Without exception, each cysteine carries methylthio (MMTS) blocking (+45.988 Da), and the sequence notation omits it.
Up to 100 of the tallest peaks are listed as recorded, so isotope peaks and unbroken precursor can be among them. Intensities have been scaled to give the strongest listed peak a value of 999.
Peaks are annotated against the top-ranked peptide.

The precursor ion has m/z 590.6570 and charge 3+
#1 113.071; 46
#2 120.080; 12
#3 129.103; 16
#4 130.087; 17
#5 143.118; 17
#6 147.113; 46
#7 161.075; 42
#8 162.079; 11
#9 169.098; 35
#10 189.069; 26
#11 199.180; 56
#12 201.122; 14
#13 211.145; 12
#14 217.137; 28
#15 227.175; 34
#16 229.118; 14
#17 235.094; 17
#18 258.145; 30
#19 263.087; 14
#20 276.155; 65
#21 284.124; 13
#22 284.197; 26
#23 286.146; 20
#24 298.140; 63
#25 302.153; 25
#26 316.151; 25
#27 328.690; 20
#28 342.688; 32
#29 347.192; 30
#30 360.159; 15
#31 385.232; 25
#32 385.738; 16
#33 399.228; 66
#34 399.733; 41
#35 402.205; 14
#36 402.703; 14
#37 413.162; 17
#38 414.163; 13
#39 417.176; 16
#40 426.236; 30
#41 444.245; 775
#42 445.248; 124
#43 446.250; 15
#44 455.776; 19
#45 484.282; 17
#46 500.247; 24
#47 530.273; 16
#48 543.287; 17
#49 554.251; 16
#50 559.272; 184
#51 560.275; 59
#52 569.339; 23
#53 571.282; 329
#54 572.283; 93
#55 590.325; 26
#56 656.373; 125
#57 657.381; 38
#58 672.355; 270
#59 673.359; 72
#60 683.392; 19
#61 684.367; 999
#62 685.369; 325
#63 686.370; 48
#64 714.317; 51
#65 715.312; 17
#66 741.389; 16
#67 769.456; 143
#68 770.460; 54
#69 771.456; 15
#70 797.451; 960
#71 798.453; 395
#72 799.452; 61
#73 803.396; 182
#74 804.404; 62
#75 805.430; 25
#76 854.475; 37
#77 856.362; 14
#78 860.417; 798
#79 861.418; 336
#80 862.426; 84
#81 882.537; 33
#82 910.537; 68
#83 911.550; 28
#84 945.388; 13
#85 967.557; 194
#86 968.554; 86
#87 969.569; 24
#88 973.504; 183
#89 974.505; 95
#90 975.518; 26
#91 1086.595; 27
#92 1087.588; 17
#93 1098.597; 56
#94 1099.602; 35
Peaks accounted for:
147.113 y1
276.155 y2
347.192 y3
444.245 y4
559.272 y5
672.355 y6
803.396 y7
402.205 y7 2+
860.417 y8
973.504 y9
1086.595 y10
500.247 b4
571.282 b5
286.146 b5 2+
684.367 b6
342.688 b6 2+
797.451 b7
399.228 b7 2+
910.537 b8
455.776 b8 2+
967.557 b9
484.282 b9 2+
1098.597 b10
129.103 y1-H2O
130.087 y1-NH3
258.145 y2-H2O
426.236 y4-H2O
683.392 y13-H2O 2+
554.251 b5-NH3
543.287 a5
656.373 a6
769.456 a7
882.537 a8
161.075 int GM-CO
169.098 int PA
189.069 int GM
199.180 int IL-CO
201.122 int DL-CO
227.175 int IL
229.118 int DL
284.124 int DPA
284.197 int LLG
298.140 int PAE
302.153 int LGM
360.159 int MLD
162.079 int GM-CO iso1
399.733 b7 2+ iso1
402.703 y7 2+ iso1
445.248 y4 iso1
446.250 y4 iso2
560.275 y5 iso1
572.283 b5 iso1
657.381 a6 iso1
673.359 y6 iso1
685.369 b6 iso1
686.370 b6 iso2
770.460 a7 iso1
771.456 a7 iso2
798.453 b7 iso1
799.452 b7 iso2
804.404 y7 iso1
861.418 y8 iso1
862.426 y8 iso2
968.554 b9 iso1
974.505 y9 iso1
1099.602 b10 iso1
Possible sequences: {"DRDLAILLGMLDPAEK": "99%"}
Modified residues: none
Chemical formula: C77H132N20O25S
Share of listed intensity explained: 93%
Bond coverage: 12 of 15
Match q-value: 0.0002
Protein: Peroxiredoxin-6 (Prdx6, O35244)
Order not shown by the fragments: D1-L4

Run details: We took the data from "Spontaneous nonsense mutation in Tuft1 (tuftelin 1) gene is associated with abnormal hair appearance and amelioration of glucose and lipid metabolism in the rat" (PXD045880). The sample derives from Rattus norvegicus. Proteins were digested with trypsin. Data were collected with HCD fragmentation on Orbitrap Exploris 480.